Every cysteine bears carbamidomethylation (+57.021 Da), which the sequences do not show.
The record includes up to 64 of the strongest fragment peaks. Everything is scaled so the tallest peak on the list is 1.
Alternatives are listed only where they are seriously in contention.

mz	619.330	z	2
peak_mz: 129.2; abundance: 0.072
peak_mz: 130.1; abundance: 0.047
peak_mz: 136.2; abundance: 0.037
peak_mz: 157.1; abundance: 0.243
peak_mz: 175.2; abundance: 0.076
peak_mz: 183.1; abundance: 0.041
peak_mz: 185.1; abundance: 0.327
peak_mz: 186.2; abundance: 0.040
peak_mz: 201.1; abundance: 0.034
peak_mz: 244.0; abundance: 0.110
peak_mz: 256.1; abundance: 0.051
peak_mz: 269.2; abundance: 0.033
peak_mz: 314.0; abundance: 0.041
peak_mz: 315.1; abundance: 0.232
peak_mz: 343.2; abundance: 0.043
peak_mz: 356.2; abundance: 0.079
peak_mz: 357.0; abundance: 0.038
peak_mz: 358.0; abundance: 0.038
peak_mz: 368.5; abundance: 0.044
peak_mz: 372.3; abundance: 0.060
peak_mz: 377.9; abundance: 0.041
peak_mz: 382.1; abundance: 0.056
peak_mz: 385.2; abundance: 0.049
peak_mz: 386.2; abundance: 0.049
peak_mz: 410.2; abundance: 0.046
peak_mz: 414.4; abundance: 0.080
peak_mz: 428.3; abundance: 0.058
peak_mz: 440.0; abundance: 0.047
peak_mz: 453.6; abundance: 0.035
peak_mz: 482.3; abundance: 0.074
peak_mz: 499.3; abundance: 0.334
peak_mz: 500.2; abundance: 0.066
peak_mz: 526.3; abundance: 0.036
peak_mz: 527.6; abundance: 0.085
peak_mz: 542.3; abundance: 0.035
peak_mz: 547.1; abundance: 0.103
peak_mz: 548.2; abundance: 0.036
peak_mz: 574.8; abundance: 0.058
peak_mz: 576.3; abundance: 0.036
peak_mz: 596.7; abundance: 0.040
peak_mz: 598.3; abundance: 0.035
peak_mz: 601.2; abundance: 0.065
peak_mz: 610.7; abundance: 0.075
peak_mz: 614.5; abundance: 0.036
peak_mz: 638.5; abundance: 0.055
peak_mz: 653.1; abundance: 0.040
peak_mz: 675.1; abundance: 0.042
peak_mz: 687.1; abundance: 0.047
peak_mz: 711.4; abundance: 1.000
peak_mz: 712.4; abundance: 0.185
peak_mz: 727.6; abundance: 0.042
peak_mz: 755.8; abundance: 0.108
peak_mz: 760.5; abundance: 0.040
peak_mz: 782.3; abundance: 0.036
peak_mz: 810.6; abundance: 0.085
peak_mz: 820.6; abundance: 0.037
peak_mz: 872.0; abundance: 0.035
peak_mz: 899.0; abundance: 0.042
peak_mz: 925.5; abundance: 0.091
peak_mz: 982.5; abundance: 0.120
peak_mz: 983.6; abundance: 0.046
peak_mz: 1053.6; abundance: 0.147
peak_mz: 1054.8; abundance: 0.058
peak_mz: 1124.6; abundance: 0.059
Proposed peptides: {"IAAGDVPDQPVR": "99%"}
Measured neutral mass: 1236.645 Da
Order not fixed by the main ion series: P7-D8, Q9-V11
What each peak is:
157.1: y1-H2O or a2
175.2: y1
185.1: b2
356.2: y6²⁺
410.2: b5-H2O
428.3: b5
482.3: y4-NH3
499.3: y4
500.2: y4 isotope
527.6: y10²⁺
711.4: y6
712.4: y6 isotope
810.6: y7
925.5: y8
982.5: y9
983.6: y9 isotope
1053.6: y10
1054.8: y10 isotope
1124.6: y11

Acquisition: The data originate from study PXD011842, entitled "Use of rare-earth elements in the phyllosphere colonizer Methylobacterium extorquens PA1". The sample was taken from Methylorubrum extorquens PA1. Sample details: strain: PA1; material: bacterial cells; setting: in planta (Arabidopsis thaliana phyllosphere). For digestion, trypsin was used. Instrument: Orbitrap Fusion; fragmentation: HCD. Fragments were measured at unit resolution, so match them within 0.5 m/z.